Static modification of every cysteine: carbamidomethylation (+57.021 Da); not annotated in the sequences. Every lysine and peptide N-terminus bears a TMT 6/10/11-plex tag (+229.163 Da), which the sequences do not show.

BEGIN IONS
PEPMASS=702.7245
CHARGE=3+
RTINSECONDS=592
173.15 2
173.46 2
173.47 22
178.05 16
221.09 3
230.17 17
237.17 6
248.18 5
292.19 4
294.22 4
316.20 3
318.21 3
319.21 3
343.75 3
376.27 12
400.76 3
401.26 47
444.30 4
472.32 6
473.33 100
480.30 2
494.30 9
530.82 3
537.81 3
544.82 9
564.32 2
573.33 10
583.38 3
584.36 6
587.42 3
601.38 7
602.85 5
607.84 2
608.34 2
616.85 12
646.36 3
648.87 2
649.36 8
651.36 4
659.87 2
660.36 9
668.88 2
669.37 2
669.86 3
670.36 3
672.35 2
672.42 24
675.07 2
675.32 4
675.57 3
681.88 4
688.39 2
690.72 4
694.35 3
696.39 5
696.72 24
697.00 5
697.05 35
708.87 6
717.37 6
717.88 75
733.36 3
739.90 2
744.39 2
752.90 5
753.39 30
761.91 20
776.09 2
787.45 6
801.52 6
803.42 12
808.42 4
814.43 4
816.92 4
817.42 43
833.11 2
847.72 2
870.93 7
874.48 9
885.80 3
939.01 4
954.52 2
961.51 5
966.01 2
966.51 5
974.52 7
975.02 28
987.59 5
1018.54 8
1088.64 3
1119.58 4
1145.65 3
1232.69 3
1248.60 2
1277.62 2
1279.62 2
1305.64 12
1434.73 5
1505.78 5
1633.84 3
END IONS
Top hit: KVDGETGSSDAQPK
Assignment confidence: firm
PTMs: only the fixed ones; Calculated mass: 2105.1573 Da; Intensity explained: 68%; Observed mass: 2105.152 Da
Explained peaks:
230.17,whole tag
237.17,y(2)++
294.22,b(1)++
343.75,b(2)++
376.27,y(1)+
401.26,b(3)++
473.33,y(2)+
494.30,b(5)++
544.82,b(6)++
564.32,b(7)-H2O++
573.33,b(7)++
583.38,y(3)-H2O+
584.36,y(3)-NH3+
587.42,b(1)+
601.38,y(3)+
607.84,b(8)-H2O++
608.34,b(8)-H2O++ isotope
616.85,b(8)++
651.36,b(9)-H2O++
660.36,b(9)++
672.42,y(4)+
696.72,parent-H2O+++
697.05,parent-NH3+++
708.87,b(10)-H2O++
717.88,b(10)++
744.39,b(11)-H2O++
753.39,b(11)++
787.45,y(5)+
801.52,b(3)+
808.42,b(12)-H2O++
817.42,b(12)++
874.48,y(6)+
961.51,y(7)+
987.59,b(5)+
1018.54,y(8)+
1088.64,b(6)+
1119.58,y(9)+
1145.65,b(7)+
1232.69,b(8)+
1305.64,y(11)+
1434.73,b(10)+
1505.78,b(11)+
1633.84,b(12)+

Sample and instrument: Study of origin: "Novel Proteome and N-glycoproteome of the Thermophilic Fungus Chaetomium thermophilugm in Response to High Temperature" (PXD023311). Organism: Thermochaetoides thermophila. The sample: strain: CGMCC 3.17990; material: mycelium; medium: CCM medium; time: 3 days growth; temperature: 30, 50 and 55 °C mixed in one TMT set; fraction: 10. Digestion enzyme: trypsin. Recorded with HCD fragmentation (instrument: Q Exactive Plus).